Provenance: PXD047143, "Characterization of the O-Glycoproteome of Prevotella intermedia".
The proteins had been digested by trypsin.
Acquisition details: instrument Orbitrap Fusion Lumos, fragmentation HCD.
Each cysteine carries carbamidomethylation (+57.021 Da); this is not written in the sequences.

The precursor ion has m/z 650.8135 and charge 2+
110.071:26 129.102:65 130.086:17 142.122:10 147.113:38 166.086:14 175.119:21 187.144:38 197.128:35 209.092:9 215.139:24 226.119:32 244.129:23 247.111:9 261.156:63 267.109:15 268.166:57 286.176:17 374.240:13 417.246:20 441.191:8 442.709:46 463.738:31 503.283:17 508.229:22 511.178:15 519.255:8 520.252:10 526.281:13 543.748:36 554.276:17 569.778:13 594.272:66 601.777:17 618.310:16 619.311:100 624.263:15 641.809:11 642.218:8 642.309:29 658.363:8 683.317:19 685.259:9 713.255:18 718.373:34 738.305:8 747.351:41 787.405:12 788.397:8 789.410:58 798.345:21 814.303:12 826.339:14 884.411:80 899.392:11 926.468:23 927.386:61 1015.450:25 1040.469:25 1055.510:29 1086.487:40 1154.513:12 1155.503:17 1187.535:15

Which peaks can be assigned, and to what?
y7	884.411
y10++	594.272
y1-H2O	129.102
y2	261.156
b8	927.386
b3-H2O	268.166
y7++	442.709
y6	747.351
y9	1086.487
y1	147.113
a2	187.144
y9++	543.748
b2-H2O	197.128
imm(H)	110.071
y8	1015.450
b9	1040.469
b2	215.139
y2-NH3	244.129
y8++	508.229
b7	798.345
b6	683.317
b3	286.176
y1-NH3	130.086
y4	503.283
b5	554.276
y5	618.310
int. HEDE	511.178
int. HE	267.109
y10	1187.535
y3	374.240
a5	526.281
b10	1154.513
p-H2O++	641.809
a8	899.392
int. TAMH	441.191

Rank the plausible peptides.
ITAMHEDEINK [0.99]

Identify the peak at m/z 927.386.
The m/z 927.386 peak is b8, meaning the first 8 residues (ITAMHEDE), charge 1+.

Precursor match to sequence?
The calculated m/z equals 650.8137; accordingly, the error equals -0.3 ppm.

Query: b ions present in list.
b2, b3, b5, b6, b7, b8, b9 and b10.

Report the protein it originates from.
Aminotransferase (PI172_0932, A0AAD1F6X8), residues 16 to 26 (shared; other genes: 12).